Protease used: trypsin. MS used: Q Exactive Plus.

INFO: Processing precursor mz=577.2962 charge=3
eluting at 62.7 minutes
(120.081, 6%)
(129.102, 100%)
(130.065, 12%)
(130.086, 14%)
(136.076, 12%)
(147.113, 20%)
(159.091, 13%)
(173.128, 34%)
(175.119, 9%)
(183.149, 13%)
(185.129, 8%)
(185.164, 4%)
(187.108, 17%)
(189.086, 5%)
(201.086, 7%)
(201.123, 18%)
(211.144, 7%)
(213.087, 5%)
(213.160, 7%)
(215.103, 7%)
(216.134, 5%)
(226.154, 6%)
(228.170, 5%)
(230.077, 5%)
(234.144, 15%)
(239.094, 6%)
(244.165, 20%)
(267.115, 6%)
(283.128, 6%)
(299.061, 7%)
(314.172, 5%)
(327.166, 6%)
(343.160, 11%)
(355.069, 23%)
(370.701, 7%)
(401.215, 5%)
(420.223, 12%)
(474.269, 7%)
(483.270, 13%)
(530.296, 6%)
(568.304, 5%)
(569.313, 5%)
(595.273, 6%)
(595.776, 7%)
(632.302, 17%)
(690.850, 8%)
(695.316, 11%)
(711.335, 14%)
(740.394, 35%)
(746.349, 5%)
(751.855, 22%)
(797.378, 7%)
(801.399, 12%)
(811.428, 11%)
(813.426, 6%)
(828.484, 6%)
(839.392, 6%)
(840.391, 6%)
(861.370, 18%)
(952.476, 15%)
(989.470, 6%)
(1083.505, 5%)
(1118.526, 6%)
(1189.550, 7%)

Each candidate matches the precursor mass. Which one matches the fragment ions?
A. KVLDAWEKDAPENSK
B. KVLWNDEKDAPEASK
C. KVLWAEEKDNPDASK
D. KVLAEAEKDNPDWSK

Candidate D. Ion types: b and y; matched: 6 for A, 6 for B, 6 for C and 14 for D.

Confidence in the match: 99%
Matched peaks:
ion	m/z
y1+	147.113
y2+	234.144
y3+	420.223
y5+	632.302
y6+	746.349
y7+	861.370
y8+	989.470
y9+	1118.526
y10+	1189.550
y10++	595.273
y12++	695.316
y13++	751.855
y14++	801.399
b2+	228.170
y1-H2O+	129.102
y1-NH3+	130.086
y2-H2O+	216.134
b2-NH3+	211.144
int. LAE	314.172
Imm-W	159.091
y10++ iso1	595.776